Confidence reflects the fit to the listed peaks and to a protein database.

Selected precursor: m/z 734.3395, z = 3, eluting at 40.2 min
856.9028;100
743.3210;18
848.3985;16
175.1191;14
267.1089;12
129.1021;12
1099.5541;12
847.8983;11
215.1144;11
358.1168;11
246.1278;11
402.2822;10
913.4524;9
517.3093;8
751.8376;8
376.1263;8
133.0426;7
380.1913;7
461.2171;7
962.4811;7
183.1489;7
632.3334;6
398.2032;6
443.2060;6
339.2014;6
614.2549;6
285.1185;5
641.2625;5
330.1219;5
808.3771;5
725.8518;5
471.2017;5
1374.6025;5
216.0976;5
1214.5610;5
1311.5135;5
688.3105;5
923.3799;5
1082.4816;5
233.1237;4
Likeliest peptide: GGTC(+57.02)IPIQC(+57.02)DHSKDDDVKR (confidence 0.75); or other (confidence 0.25)
Peaks accounted for: 175.12 [y(1)+] | 402.28 [y(3)+] | 517.31 [y(4)+] | 632.33 [y(5)+] | 962.48 [y(8)+] | 1099.55 [y(9)+] | 1214.56 [y(10)+] | 1374.60 [y(11)+] | 751.84 [y(12)++] | 808.38 [y(13)++] | 856.90 [y(14)++] | 913.45 [y(15)++] | 216.10 [b(3)+] | 376.13 [b(4)+] | 743.32 [y(12)-NH3++] | 847.90 [y(14)-H2O++] | 848.40 [y(14)-NH3++] | 358.12 [b(4)-H2O+] | 471.20 [b(5)-H2O+] | 339.20 [int PIQ] | 614.25 [int PIQC(+57.02)D] | 133.04 [immonium C(cam)]

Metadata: The biological material was derived from Dreissena rostriformis bugensis. Recorded for this sample: material: digestive gland. The sample was digested using trypsin. Run on Q Exactive HF-X.